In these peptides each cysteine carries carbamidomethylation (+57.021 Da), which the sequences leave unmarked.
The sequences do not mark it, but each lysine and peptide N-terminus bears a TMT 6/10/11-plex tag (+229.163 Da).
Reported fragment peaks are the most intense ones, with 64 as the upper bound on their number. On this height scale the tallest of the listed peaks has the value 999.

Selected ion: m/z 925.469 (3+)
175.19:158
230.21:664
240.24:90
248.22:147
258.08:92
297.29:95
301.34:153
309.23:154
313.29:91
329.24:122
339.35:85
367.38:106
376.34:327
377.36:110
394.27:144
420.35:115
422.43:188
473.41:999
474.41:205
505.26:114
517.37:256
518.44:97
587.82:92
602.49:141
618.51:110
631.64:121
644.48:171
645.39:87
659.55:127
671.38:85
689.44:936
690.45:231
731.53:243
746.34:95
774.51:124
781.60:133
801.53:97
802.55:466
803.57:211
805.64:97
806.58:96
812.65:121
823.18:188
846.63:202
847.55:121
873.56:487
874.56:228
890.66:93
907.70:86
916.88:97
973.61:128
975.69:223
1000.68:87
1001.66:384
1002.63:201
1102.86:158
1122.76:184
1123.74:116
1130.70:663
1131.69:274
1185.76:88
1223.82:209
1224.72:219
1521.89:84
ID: ATDGDLAQEPGPGLTFEDSGNPK
Conf.: near certain
Next best: -
Mods: only the fixed ones | Calculated mass: 2773.3812 Da | Matched intensity: 66% | Backbone bonds with an ion: 16 of 22 | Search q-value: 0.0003 | Protein: Trinucleotide repeat-containing gene 18 protein (TNRC18, O15417) | Residues: 2520-2542 | Organism: Homo sapiens | Stretches of unproven order: T2-D3, G4-D5, P10-G11, P12-L14, G20-N21
Peaks accounted for:
175.19:158 <?>
230.21:664 <?>
240.24:90 <?>
248.22:147 <?>
258.08:92 <?>
297.29:95 <?>
301.34:153 <b1>
309.23:154 <?>
313.29:91 <?>
329.24:122 <?>
339.35:85 <?>
367.38:106 <?>
376.34:327 <y1>
377.36:110 <y1 isotope>
394.27:144 <?>
420.35:115 <?>
422.43:188 <?>
473.41:999 <y2>
474.41:205 <y2 isotope>
505.26:114 <?>
517.37:256 <b3>
518.44:97 <b3 isotope>
587.82:92 <?>
602.49:141 <?>
618.51:110 <?>
631.64:121 <?>
644.48:171 <y4>
645.39:87 <y4 isotope>
659.55:127 <?>
671.38:85 <b5-H2O>
689.44:936 <b5>
690.45:231 <b5 isotope>
731.53:243 <y5>
746.34:95 <y12^2>
774.51:124 <y13^2 or a6>
781.60:133 <?>
801.53:97 <?>
802.55:466 <b6>
803.57:211 <b6 isotope>
805.64:97 <?>
806.58:96 <?>
812.65:121 <?>
823.18:188 <y14^2>
846.63:202 <y6>
847.55:121 <y6 isotope>
873.56:487 <b7>
874.56:228 <b7 isotope>
890.66:93 <?>
907.70:86 <?>
916.88:97 <?>
973.61:128 <a8>
975.69:223 <y7>
1000.68:87 <?>
1001.66:384 <b8>
1002.63:201 <b8 isotope>
1102.86:158 <?>
1122.76:184 <y8>
1123.74:116 <y8 isotope>
1130.70:663 <b9>
1131.69:274 <b9 isotope>
1185.76:88 <?>
1223.82:209 <y9>
1224.72:219 <?>
1521.89:84 <?>

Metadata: Biological source: Homo sapiens. Proteins were proteolysed with trypsin. Precursors were fragmented using HCD; instrument: Orbitrap Fusion. Fragment tolerance: 0.5 m/z.